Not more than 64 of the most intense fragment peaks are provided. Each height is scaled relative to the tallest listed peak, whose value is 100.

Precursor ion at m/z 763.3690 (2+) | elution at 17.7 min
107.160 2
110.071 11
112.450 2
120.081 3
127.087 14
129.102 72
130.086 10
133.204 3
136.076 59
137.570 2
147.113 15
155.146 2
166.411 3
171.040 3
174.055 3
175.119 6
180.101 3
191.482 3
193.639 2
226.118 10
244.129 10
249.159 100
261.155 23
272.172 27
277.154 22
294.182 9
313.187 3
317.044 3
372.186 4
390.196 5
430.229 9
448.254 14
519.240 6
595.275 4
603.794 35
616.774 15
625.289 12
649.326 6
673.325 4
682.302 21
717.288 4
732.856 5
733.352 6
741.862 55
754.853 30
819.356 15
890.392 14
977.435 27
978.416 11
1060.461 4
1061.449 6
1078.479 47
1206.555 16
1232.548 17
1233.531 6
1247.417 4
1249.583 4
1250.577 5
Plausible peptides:
#1 (+43.01)-YIKTSAHYEENK, probability 85%
#2 YIK(+43.01)TSAHYEENK, probability 15%
Same sequence; the site is what is uncertain.
Mods: carbamylation on the N-terminus; Molecular formula: C67H100N18O23; Mass error: +1.7 ppm; Share of listed intensity explained: 54%; Neutral mass: 1524.723 Da; Residues whose order the peaks leave open: Y1-I2
Assigned peaks (best match): imm. H = 110.071, y1-H2O = 129.102, y1-NH3 = 130.086, imm. Y = 136.076, y1 = 147.113, y2-NH3 = 244.129, y2 = 261.155, y3-H2O = 372.186, y3 = 390.196, b3 = 448.254, y4 = 519.240, y10-NH3 2+ = 595.275, y10 2+ = 603.794, y5 = 682.302, precursor-NH3 2+ = 754.853, y6 = 819.356, y7 = 890.392, y8 = 977.435, y9-H2O = 1060.461, y9-NH3 = 1061.449, y9 = 1078.479, y10 = 1206.555

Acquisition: Material from Homo sapiens was analysed. The sample: strain: LoVo. The proteins had been digested by trypsin. Fragmentation mode: HCD.